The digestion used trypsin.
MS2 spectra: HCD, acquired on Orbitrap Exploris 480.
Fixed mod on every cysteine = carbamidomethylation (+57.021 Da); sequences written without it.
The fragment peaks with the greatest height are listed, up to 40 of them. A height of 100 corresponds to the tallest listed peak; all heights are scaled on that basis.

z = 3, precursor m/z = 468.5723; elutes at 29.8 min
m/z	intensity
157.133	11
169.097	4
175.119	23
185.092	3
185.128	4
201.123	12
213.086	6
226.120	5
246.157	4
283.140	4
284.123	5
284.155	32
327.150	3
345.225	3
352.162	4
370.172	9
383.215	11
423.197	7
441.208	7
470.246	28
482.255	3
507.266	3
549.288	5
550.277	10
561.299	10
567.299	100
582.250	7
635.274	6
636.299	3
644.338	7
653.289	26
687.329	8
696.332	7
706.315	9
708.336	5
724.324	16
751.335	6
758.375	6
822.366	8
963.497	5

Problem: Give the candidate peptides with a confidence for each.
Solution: APGAGSPDALPSAHR
ID confidence: confident
Close rivals: nothing close

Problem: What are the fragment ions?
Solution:
157.133 → int(AL-CO)
169.097 → b2
175.119 → y1
185.092 → int(SP)
185.128 → int(AL)
213.086 → int(PD)
226.120 → b3
283.140 → int(PGAG)
284.123 → int(PDA)
284.155 → y5^2
370.172 → int(PGAGS)
383.215 → y3
423.197 → b6-H2O
441.208 → b6
470.246 → y4
482.255 → y9^2
549.288 → y5-H2O
550.277 → y5-NH3
567.299 → y5
635.274 → b8-H2O
653.289 → b8
696.332 → a9
706.315 → b9-H2O
724.324 → b9
963.497 → y9